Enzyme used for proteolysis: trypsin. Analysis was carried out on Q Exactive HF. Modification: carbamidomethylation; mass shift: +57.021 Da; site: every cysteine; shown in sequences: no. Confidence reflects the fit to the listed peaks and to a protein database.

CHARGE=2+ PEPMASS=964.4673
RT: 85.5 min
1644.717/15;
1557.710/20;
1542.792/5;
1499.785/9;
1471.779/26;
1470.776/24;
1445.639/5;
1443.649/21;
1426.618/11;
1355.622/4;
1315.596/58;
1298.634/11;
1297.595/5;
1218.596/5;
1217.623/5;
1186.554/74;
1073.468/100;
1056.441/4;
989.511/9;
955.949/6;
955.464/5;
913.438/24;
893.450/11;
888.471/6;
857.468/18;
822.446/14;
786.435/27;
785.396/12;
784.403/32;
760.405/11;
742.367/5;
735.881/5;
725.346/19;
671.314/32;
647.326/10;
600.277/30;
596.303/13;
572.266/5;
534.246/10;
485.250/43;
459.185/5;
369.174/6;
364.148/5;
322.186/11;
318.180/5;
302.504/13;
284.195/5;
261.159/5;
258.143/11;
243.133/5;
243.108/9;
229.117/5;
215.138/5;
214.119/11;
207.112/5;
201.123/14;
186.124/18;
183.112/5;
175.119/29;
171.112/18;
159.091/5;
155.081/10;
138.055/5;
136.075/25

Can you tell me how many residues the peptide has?
It has 16 residues.

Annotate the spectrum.
175.119  y1
322.186  y2
485.250  y3
600.277  y4
671.314  y5
784.403  y6
913.438  y7
1073.468  y8
1186.554  y9
1315.596  y10
1443.649  y11
1557.710  y12
1644.717  y13
171.112  b2
284.195  b3
742.367  b7
1056.441  y8-NH3
1297.595  y10-H2O
1426.618  y11-NH3
596.303  b6-NH3
725.346  b7-NH3
955.464  parent-H2O 2+
955.949  parent-NH3 2+
183.112  LS-H2O internal
201.123  LS internal
215.138  EI-CO internal
243.108  NQ internal
243.133  EI internal
258.143  GLS internal
459.185  SNQE internal
136.075  imm(Y)

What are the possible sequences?
1. IGLSNQEICELADYFR, 0.99